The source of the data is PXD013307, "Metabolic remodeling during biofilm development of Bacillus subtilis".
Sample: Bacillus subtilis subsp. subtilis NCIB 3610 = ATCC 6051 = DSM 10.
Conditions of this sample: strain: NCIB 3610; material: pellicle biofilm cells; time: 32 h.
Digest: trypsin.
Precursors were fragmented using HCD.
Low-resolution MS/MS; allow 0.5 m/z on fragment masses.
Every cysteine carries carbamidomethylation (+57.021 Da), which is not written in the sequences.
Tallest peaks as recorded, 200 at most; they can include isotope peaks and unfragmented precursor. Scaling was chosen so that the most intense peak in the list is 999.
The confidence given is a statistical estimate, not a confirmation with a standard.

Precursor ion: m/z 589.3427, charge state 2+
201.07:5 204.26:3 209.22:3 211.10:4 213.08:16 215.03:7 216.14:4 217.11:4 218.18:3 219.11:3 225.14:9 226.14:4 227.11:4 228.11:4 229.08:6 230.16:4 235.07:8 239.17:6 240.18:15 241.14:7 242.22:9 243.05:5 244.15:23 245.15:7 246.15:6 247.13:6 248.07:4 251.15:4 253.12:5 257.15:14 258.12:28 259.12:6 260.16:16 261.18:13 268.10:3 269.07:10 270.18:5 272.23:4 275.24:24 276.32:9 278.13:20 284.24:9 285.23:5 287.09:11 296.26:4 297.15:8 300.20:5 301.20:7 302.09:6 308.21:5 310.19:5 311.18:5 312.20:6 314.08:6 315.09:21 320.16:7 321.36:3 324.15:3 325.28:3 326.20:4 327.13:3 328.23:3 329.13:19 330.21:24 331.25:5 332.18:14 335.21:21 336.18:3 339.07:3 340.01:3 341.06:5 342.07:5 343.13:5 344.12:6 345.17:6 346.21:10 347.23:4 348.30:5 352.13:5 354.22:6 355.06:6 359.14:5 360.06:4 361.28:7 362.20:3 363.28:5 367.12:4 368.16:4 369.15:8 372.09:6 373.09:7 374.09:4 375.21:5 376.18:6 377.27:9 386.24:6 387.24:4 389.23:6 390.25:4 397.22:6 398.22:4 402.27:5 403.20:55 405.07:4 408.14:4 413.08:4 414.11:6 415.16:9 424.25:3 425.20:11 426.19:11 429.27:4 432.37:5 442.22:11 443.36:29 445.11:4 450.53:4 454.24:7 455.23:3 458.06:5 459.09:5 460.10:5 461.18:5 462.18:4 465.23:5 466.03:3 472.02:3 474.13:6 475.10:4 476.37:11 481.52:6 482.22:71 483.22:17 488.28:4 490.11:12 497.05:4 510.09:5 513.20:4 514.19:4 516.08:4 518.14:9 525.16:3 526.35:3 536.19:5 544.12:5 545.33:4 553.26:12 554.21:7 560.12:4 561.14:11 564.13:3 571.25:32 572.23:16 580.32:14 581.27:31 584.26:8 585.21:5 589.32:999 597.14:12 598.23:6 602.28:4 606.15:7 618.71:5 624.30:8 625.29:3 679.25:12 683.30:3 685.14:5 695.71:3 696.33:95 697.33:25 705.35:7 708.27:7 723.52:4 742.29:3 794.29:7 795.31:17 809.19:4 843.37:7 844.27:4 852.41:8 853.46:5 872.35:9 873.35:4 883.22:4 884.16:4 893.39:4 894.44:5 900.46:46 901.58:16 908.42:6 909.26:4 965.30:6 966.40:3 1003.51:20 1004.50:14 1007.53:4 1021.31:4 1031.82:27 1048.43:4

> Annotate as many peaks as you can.
242.22 [a2], 253.12 [b2-NH3], 260.16 [y2-H2O], 278.13 [y2], 335.21 [y3], 369.15 [b3], 482.22 [y4], 483.22 [y4 isotope], 581.27 [b5], 597.14 [y5], 598.23 [y5 isotope], 696.33 [y6], 697.33 [y6 isotope], 900.46 [b8], 901.58 [b8 isotope]

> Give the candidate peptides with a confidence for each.
RIVLVDFGMK (0.99)

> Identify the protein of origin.
Carbamoyl phosphate synthase pyrimidine-specific small chain (pyrAA, P25993), residues 171 to 180.